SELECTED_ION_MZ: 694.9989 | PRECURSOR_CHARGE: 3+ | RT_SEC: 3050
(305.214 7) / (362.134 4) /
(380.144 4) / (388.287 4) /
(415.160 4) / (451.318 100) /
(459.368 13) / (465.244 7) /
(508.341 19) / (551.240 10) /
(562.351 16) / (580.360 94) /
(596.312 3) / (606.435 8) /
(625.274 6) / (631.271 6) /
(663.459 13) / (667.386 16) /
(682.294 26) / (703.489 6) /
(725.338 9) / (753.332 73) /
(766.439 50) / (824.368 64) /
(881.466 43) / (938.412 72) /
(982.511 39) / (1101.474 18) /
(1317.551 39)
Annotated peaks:
305.214 → tag ion
362.134 → int(YTD-H2O)
380.144 → int(YTD)
451.318 → y1
465.244 → b1
562.351 → y2-H2O
580.360 → y2
625.274 → b2
682.294 → b3
725.338 → a4
753.332 → b4
766.439 → y3
824.368 → b5
881.466 → y4
938.412 → b6
982.511 → y5
1101.474 → b7
1317.551 → b9
Best hit: [TMTpro]-C[Carbamidomethyl]C[Carbamidomethyl]GAANYTDWEK[TMTpro]
Reliability: 0.99
Lower-ranked matches: none
Modifications: a TMTpro tag on the N-terminus, carbamidomethylation on C1, carbamidomethylation on C2 and a TMTpro tag on K12
Formula: C77[13C]14H137N19[15N]4O28S2
Theoretical neutral mass: 2081.9796 Da
Share of listed intensity explained: 87%
Bonds covered: 11 of 11
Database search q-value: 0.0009
Protein match: CD63 antigen (CD63, P08962)
Organism: Homo sapiens
Measured neutral mass: 2081.975 Da
Order not fixed by the main ion series: none

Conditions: Source organism: Homo sapiens. Sample conditions: run type: fraction series; extract: whole proteome (no phospho-enrichment); tmt channels: vehicle (DMSO) or ALK inhibitor (AL1), monoculture or coculture with fibroblasts, 4 replicates each; fraction: 12. Proteins were digested with trypsin. Instrument | Q Exactive.